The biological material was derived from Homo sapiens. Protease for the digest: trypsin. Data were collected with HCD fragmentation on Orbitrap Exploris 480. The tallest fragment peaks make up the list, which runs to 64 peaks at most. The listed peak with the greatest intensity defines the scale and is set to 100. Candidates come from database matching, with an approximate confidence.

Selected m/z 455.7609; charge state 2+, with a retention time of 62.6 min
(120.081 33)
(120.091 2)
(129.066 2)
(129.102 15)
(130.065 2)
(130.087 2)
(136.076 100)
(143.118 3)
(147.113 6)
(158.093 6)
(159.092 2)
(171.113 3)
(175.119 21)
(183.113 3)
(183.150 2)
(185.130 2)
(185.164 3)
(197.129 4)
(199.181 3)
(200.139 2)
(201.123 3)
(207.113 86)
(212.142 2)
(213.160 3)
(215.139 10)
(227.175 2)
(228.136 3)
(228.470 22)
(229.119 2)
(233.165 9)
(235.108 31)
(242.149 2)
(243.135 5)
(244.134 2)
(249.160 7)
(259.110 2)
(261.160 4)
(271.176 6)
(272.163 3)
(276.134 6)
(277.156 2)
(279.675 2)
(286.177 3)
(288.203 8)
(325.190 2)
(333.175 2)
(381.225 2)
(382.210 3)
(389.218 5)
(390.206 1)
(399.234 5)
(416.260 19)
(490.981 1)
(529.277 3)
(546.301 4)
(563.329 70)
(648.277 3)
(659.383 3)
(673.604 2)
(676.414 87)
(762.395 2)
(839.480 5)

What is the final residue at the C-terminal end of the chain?
That is arginine (R).

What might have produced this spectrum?
AYLFQLR, probability 99%

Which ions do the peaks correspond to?
y(1) = 175.119, y(2) = 288.203, y(3) = 416.260, y(4) = 563.329, y(5) = 676.414, y(6) = 839.480, b(2) = 235.108, y(1)-NH3 = 158.093, y(2)-NH3 = 271.176, y(3)-NH3 = 399.234, y(4)-NH3 = 546.301, y(5)-NH3 = 659.383, a(2) = 207.113, int(LF-CO) = 233.165, int(QL) = 242.149, int(YL-CO) = 249.160, int(LF) = 261.160, int(FQ) = 276.134, int(YL) = 277.156, int(LFQ) = 389.218, Imm-F = 120.081, Imm-Y = 136.076

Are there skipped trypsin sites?
There are none.